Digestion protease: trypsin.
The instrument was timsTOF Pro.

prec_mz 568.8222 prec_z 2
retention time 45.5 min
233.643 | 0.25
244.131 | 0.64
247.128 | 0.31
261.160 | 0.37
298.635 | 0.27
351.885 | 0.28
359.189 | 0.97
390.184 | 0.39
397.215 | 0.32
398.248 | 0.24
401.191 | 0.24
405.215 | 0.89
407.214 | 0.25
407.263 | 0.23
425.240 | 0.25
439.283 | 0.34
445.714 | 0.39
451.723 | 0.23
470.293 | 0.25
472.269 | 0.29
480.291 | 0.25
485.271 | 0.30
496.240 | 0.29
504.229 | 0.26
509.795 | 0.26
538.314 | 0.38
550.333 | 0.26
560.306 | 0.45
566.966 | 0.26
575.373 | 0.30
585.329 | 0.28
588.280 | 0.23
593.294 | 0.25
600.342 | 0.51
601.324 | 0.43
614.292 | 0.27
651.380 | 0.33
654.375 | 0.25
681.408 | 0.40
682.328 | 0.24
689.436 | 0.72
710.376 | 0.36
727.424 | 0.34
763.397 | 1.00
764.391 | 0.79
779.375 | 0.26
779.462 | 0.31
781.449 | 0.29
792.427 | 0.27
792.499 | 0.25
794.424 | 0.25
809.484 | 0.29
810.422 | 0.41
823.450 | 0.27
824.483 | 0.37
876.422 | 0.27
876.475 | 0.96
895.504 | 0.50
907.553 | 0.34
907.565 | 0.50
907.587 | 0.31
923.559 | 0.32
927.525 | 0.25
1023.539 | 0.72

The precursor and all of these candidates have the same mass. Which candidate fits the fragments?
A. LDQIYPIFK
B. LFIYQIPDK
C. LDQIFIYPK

Answer: B
Matched b and y fragment ions: 2 for A, 7 for B and 1 for C.

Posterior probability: 0.99
Fragment assignments: 244.13 [y2-H2O], 261.16 [b2], 359.19 [y3], 472.27 [y4], 560.31 [precursor-NH3^2], 600.34 [y5], 763.40 [y6], 876.48 [y7], 1023.54 [y8]